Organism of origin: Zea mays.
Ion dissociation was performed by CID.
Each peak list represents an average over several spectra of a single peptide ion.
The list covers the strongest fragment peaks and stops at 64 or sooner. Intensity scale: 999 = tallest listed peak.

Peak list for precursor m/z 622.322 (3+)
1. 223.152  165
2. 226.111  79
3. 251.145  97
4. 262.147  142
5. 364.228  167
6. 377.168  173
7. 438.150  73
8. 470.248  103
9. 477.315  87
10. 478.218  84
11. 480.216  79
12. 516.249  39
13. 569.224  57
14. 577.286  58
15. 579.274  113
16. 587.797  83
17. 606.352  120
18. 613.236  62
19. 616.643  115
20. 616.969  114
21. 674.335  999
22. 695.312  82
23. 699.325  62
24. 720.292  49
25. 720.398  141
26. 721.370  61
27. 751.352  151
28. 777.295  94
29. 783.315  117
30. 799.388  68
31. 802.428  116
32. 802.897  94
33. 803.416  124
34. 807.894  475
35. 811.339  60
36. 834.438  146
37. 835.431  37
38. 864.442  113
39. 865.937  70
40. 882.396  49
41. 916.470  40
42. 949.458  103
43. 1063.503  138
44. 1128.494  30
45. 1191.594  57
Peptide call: HIILENNDNKPVTN(deam)SR, probability 99%
Monoisotopic mass: 1863.9439 Da; Matched intensity: 74%; Backbone bonds with an ion: 14 of 15; Residues the ladder does not order: S15-R16
Annotated peaks: 262.147: y2; 377.168: y3; 478.218: y4; 577.286: y5; 674.335: y6; 802.428: y7; 916.470: y8; 516.249: y9^2+; 751.352: y13^2+; 807.894: y14^2+; 864.442: y15^2+; 251.145: b2; 364.228: b3; 477.315: b4; 606.352: b5; 720.398: b6; 834.438: b7; 949.458: b8; 1063.503: b9; 1191.594: b10; 799.388: y14-17^2+; 223.152: a2; 616.643: precursor-17^3+; 470.248: ILEN internal; 616.969: precursor-17^3+ isotope; 835.431: b7 isotope